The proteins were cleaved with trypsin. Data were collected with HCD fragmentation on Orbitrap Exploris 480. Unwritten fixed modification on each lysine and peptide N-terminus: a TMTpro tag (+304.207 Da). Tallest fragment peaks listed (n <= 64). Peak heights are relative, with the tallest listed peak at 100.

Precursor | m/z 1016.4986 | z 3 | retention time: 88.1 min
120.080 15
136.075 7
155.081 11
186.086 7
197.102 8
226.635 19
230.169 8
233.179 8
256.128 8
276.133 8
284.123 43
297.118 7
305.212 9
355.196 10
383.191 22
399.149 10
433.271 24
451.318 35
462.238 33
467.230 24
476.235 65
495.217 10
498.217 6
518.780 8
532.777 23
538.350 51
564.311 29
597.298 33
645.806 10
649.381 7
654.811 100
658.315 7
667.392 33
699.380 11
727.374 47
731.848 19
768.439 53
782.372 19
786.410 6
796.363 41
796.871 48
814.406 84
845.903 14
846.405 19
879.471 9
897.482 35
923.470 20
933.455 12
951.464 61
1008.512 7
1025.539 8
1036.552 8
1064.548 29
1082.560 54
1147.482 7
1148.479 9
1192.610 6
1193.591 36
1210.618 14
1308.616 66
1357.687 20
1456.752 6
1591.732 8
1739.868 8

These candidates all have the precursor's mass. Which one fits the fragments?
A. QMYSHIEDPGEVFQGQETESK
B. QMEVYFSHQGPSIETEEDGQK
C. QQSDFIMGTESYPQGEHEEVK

A; QMYSHIEDPGEVFQGQETESK. The counts of b and y ions that match are 27 for A, 3 for B and 2 for C.

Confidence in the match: 99%
Peak labels: {"immonium F": 120.080, "immonium Y": 136.075, "internal PG": 155.081, "internal QG": 186.086, "internal FQ": 276.133, "internal PGE": 284.123, "cleaved tag": 305.212, "internal PGEV": 383.191, "internal EDPG": 399.149, "b1": 433.271, "y1": 451.318, "b5-H2O++": 467.230, "b5++": 476.235, "internal HIED": 495.217, "b6++": 532.777, "y2": 538.350, "b2": 564.311, "b7++": 597.298, "b8-H2O++": 645.806, "y3-H2O": 649.381, "b8++": 654.811, "internal PGEVFQ": 658.315, "y3": 667.392, "a3": 699.380, "b3": 727.374, "b10++": 731.848, "y4": 768.439, "a4": 786.410, "b11++": 796.363, "b11++ isotope": 796.871, "b4": 814.406, "b12++": 845.903, "b12++ isotope": 846.405, "y5-H2O": 879.471, "y5": 897.482, "a5": 923.470, "b5-H2O": 933.455, "b5": 951.464, "y6-NH3": 1008.512, "y6": 1025.539, "a6": 1036.552, "b6": 1064.548, "y7": 1082.560, "y8-H2O": 1192.610, "b7": 1193.591, "y8": 1210.618, "b8": 1308.616, "y9": 1357.687, "y10": 1456.752, "b11": 1591.732, "y13": 1739.868}